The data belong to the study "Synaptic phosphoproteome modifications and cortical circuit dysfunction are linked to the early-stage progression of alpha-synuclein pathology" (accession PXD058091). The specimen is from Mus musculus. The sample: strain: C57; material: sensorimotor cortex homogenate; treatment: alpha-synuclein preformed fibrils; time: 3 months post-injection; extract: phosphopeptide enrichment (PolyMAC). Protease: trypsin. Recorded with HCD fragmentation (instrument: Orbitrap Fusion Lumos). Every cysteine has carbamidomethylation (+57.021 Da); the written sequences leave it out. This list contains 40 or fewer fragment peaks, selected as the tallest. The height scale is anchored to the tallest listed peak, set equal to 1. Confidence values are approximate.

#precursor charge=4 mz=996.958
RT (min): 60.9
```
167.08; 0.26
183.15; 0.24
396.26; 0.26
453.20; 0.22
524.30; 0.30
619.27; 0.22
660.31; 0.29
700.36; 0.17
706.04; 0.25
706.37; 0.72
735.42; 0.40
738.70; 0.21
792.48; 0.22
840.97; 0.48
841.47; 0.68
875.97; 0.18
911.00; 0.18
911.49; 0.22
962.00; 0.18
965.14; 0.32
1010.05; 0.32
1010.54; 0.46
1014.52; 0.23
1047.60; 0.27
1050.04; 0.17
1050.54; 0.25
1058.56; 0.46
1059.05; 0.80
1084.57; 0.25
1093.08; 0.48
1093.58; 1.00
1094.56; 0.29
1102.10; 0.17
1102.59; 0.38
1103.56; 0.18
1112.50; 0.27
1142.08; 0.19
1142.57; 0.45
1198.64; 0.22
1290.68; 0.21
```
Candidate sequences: unassigned
Neutral mass: 3983.803 Da